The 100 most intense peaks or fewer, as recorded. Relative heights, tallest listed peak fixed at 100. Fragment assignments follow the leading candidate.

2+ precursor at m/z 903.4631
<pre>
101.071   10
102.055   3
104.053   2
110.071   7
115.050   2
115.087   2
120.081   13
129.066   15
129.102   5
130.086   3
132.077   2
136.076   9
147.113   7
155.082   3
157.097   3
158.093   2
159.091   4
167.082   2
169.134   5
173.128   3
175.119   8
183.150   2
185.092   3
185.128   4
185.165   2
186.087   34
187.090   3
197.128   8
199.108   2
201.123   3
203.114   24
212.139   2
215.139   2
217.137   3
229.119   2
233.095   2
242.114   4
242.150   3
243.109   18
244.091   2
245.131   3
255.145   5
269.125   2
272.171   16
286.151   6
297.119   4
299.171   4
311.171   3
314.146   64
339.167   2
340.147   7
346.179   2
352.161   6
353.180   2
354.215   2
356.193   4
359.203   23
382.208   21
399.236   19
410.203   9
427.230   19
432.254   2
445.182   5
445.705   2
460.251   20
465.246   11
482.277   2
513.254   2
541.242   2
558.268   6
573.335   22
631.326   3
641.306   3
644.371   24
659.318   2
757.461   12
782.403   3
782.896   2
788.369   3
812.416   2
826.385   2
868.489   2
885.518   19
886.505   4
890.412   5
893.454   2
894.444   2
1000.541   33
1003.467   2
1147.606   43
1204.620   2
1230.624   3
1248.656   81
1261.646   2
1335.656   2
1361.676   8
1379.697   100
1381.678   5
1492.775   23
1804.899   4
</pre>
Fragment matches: [(101.071, "a2"), (104.053, "immonium M"), (115.050, "int(GG)"), (120.081, "immonium F"), (129.066, "b2"), (157.097, "int(SP-CO)"), (158.093, "a3"), (167.082, "int(SP-H2O)"), (175.119, "y1"), (185.092, "int(SP)"), (185.128, "int(LA)"), (186.087, "b3"), (187.090, "b3 iso1"), (197.128, "int(LT-H2O)"), (215.139, "int(LT)"), (217.137, "int(IM-CO)"), (233.095, "int(MT)"), (242.150, "int(QI)"), (243.109, "int(GGQ)"), (244.091, "int(DQ)"), (245.131, "int(IM)"), (255.145, "y2-NH3"), (272.171, "y2"), (286.151, "a4"), (297.119, "b4-NH3"), (299.171, "int(GQI)"), (314.146, "b4"), (346.179, "int(IMT)"), (356.193, "int(GGQI)"), (359.203, "y3"), (399.236, "a5"), (410.203, "b5-NH3"), (427.230, "b5"), (460.251, "y4"), (541.242, "b6-NH3"), (558.268, "b6"), (573.335, "y5"), (631.326, "a7"), (641.306, "b7-H2O"), (644.371, "y6"), (659.318, "b7"), (757.461, "y7"), (788.369, "b8-H2O"), (868.489, "y8-NH3"), (885.518, "y8"), (1000.541, "y9"), (1147.606, "y10"), (1248.656, "y11"), (1361.676, "y12-H2O"), (1379.697, "y12"), (1492.775, "y13")]
Best match: AGGQIMTFDQLALTSPR [near certain]
Modifications: none; Chemical formula: C78H128N22O25S; Explained intensity: 78%; Backbone bonds with an ion: 15 of 16; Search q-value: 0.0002; Source protein: Ribosomal protein L18 (rpl18, Q6DGL0)

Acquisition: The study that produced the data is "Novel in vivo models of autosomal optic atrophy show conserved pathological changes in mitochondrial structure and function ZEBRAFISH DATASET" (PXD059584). Sample source (organism): Danio rerio. The sample: material: larval heads. The proteins had been digested by trypsin. What were the spectra measured on? Q Exactive. Where isotope peaks gave a fragment's charge, it was converted to its singly charged m/z.